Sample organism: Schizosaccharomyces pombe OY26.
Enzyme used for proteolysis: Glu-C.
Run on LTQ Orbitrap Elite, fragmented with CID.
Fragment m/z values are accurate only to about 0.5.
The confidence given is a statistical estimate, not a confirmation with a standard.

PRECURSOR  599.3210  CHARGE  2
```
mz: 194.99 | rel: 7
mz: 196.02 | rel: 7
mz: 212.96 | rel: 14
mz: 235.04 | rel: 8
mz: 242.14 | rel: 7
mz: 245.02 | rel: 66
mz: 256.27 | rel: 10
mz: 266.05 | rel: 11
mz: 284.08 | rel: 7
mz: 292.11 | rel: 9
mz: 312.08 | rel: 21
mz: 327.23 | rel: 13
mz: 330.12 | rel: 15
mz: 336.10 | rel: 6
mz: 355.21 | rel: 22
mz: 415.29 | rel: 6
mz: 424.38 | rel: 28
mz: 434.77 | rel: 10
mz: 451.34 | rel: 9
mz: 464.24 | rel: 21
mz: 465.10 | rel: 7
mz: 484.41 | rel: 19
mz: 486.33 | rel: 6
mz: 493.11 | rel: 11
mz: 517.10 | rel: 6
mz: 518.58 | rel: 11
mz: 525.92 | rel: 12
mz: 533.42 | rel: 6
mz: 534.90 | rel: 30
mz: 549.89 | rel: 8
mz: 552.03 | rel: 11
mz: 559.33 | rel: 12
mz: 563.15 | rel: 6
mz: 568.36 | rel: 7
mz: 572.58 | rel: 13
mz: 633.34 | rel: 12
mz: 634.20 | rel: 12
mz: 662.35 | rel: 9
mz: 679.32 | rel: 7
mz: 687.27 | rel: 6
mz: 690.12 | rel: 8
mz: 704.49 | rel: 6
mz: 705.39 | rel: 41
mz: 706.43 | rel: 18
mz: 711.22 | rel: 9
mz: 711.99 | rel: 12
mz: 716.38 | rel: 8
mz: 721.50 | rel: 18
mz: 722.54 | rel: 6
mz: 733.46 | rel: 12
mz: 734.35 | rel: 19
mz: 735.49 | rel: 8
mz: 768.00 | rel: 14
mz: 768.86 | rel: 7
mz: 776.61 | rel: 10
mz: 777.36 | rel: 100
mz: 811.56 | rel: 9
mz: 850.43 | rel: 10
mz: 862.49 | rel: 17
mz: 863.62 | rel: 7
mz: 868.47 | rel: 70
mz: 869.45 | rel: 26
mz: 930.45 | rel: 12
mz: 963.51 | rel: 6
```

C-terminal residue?
Glutamate (E).

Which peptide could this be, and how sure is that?
[Acetyl]-STVYKLKTSE (0.99)

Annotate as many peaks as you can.
235.04 is y2, 336.10 is y3, 464.24 is y4, 705.39 is y6, 868.47 is y7, 434.77 is y7²⁺, 484.41 is y8²⁺, 534.90 is y9²⁺, 330.12 is b3, 493.11 is b4, 734.35 is b6, 862.49 is b7, 963.51 is b8, 559.33 is y5-H2O, 850.43 is y7-H2O, 312.08 is b3-H2O, 716.38 is b6-H2O, 525.92 is b9²⁺ or y9-H2O²⁺, 465.10 is y4+i, 706.43 is y6+i, 735.49 is b6+i, 863.62 is b7+i, 869.45 is y7+i